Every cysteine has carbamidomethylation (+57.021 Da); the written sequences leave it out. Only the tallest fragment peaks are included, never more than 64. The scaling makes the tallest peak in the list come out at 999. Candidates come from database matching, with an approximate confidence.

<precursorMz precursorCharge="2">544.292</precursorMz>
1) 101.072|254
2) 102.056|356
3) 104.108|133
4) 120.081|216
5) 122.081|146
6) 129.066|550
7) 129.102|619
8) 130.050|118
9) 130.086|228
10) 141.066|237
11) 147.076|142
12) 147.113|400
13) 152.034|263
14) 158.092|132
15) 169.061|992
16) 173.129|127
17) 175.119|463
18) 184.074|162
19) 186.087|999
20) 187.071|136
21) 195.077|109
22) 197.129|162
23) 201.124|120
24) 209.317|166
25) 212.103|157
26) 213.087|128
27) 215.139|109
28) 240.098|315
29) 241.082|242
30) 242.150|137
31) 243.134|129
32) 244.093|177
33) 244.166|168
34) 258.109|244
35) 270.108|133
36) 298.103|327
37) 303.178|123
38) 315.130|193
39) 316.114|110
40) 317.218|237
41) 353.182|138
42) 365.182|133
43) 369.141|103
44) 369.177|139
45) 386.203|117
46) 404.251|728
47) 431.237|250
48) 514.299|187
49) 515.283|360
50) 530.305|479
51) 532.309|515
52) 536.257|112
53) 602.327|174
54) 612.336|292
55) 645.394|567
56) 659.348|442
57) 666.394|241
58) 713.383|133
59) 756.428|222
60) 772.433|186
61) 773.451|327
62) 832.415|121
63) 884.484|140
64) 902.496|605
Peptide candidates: {"GQEQIQSGLK": "near certain, 99%"}
PTMs: none
Calculated mass: 1086.5669 Da
Explained intensity: 55%
Bonds covered: 7 of 9
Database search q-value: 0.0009
Precursor neutral mass: 1086.569 Da
Stretches of unproven order: G1-Q2, G8-L9
Peak identities: {"101.072": "imm Q", "102.056": "imm E", "129.102": "y1-H2O", "130.086": "y1-NH3", "147.113": "y1", "158.092": "a2", "169.061": "b2-NH3", "186.087": "b2", "240.098": "QE-H2O internal", "242.150": "QI internal", "258.109": "QE internal", "298.103": "b3-NH3", "315.130": "b3", "317.218": "y3", "386.203": "IQSG internal", "404.251": "y4", "514.299": "y5-H2O", "515.283": "y5-NH3", "532.309": "y5", "645.394": "y6", "756.428": "y7-NH3", "773.451": "y7", "884.484": "y8-H2O", "902.496": "y8"}

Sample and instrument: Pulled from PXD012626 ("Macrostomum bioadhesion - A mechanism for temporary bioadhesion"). The sample analysed here came from Macrostomum lignano. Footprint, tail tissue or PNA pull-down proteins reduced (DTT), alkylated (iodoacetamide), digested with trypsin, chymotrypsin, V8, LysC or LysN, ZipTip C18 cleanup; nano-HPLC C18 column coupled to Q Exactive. Experimental condition: strain: DV1. The digest was prepared with trypsin. Instrument and fragmentation method: Q Exactive, HCD.